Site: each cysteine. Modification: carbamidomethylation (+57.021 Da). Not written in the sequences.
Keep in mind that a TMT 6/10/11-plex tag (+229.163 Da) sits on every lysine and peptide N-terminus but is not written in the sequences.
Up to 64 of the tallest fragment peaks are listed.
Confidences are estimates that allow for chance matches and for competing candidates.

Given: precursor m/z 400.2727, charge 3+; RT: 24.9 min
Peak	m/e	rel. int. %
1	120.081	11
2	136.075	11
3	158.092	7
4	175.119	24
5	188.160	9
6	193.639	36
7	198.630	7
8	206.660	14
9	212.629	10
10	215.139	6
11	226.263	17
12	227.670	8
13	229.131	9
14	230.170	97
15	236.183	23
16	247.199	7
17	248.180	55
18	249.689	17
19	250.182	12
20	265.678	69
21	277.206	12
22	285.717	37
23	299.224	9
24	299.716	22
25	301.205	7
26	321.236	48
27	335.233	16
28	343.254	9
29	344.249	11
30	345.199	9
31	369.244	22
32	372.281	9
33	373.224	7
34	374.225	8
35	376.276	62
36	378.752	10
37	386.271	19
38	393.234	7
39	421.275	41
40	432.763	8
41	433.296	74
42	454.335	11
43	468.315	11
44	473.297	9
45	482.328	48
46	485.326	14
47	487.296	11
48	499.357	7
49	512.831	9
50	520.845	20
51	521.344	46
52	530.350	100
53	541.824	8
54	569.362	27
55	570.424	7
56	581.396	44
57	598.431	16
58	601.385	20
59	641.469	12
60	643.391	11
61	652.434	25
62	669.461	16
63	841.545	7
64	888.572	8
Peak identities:
- 376.276: y1
- 433.296: y2
- 530.350: y3
- 265.678: y3^2
- 386.271: b1
- 193.639: b1^2
- 499.357: b2
- 250.182: b2^2
- 669.461: b4
- 335.233: b4^2
- 569.362: y4-18
- 482.328: b2-17
- 652.434: b4-17
- 641.469: a4
- 230.170: tag ion
Possible peptides:
  RLLGPGK	70%
  other	30%
Observed mass: 1197.796 Da

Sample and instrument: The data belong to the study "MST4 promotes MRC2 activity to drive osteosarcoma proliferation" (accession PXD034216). Organism of origin: Homo sapiens. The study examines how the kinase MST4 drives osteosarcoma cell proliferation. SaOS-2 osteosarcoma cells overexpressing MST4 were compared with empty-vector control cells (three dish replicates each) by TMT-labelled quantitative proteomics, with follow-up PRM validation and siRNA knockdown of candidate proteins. The sample: strain: SaOS-2; material: osteosarcoma cells; tmt mix: MST4 overexpression and empty vector control, three replicates each. Enzyme: trypsin. Data were collected with HCD fragmentation on Orbitrap Fusion.